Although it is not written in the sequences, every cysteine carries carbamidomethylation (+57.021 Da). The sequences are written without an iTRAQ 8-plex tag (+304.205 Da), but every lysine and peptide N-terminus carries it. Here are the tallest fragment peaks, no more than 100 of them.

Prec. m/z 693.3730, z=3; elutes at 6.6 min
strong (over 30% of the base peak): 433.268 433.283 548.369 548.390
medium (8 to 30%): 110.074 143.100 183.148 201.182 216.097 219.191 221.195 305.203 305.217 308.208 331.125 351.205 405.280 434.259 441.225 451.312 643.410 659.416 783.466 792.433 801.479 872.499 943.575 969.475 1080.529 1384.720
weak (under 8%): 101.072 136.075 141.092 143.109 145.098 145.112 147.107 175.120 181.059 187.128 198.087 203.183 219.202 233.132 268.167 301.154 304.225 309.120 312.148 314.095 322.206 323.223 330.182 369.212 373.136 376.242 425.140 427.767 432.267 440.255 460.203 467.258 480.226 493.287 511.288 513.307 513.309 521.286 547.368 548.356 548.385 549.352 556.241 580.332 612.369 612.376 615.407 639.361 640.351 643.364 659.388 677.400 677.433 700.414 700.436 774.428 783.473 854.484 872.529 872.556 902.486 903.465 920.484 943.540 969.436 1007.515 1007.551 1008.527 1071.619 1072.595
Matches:
* QPIGTAAQSQDEPK (firm, 99%)
Modified residues: only the fixed ones; Molecular formula: C75[13C]14H148N24[15N]2O30; Calculated mass: 2077.1265 Da; Precursor error: -14.1 ppm; Explained intensity: 43%; Backbone bonds with an ion: 12 of 13; Measured neutral mass: 2077.097 Da; Residues the ladder does not order: P2-I3
Matched peaks:
* 433.27 = b1
* 548.37 = y2
* 451.31 = y1
* 643.41 = b3
* 801.48 = b5
* 405.28 = a1
* 792.43 = y4
* 783.47 = b5-18
* 1384.72 = b11-17
* 659.42 = y3-18
* 331.13 = int. SQD
* 943.54 = b7
* 513.31 = b2-17
* 854.48 = b6-18
* 872.53 = b6
* 615.41 = a3
* 677.40 = y3
* 1071.62 = b8
* 700.44 = b4
* 1008.53 = y6 isotope
* 920.48 = y5
* 511.29 = int. PIGTAA
* 101.07 = Q immonium
* 774.43 = y4-18
* 1007.52 = y6
* 373.14 = int. QDE
* 369.21 = int. PIGT
* 902.49 = y5-18
* 903.47 = y5-17

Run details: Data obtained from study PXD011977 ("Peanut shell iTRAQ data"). Source species: Arachis hypogaea. Recorded for this sample: run type: fraction series; material: shell; extract: high-pH reversed-phase peptide fraction; itraq channels: mixed treatment conditions. Enzyme: trypsin. The instrument in this experiment was TripleTOF 5600.